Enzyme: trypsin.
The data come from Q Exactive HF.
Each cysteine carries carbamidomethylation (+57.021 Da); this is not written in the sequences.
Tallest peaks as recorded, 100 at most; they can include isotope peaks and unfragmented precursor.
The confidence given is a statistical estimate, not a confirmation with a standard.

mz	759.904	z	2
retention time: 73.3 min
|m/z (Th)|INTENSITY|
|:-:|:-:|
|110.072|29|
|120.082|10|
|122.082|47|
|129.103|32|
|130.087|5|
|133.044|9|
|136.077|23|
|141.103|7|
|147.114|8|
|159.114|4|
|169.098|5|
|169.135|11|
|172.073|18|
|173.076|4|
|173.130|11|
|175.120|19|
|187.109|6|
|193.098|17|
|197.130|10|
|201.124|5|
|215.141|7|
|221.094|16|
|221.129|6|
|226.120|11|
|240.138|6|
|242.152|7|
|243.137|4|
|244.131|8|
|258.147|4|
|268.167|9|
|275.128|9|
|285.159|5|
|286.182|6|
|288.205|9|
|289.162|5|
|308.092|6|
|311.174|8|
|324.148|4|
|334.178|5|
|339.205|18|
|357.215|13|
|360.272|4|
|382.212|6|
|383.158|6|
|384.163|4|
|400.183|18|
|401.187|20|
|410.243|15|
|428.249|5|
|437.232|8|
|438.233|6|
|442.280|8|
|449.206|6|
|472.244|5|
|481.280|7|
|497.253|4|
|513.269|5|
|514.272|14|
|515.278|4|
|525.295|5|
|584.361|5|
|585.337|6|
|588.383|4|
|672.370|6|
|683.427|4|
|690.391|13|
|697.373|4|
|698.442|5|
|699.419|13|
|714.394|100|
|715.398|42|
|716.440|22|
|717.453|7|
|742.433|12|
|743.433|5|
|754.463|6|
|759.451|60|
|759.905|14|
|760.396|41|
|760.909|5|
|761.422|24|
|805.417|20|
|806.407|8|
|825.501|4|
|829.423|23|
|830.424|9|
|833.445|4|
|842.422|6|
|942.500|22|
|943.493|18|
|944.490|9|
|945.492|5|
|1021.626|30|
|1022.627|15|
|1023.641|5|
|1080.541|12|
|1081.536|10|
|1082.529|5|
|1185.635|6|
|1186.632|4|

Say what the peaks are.
m/z 714.394: y6
m/z 715.398: y6 iso1
m/z 829.423: y7
m/z 136.077: Y immonium
m/z 942.500: y8
m/z 805.417: b7
m/z 175.120: y1
m/z 193.098: a2
m/z 221.094: b2
m/z 759.905: prec^2+
m/z 690.391: b6
m/z 357.215: internal LDK
m/z 830.424: y7 iso1
m/z 672.370: b6-18
m/z 449.206: b4
m/z 1185.635: y10
m/z 334.178: b3
m/z 472.244: internal DKLD
m/z 289.162: y2
m/z 697.373: y6-17
m/z 1186.632: y10 iso1

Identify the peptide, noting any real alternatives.
GYLDKLDPSQINR (0.99)

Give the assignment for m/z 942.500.
For m/z 942.500, the assignment is y8: the last 8 residues (LDPSQINR), charge 1+.

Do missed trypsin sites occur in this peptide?
It contains 1, located after K5.

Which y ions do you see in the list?
y1, y2, y6, y7, y8 and y10.

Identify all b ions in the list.
b2, b3, b4, b6 and b7.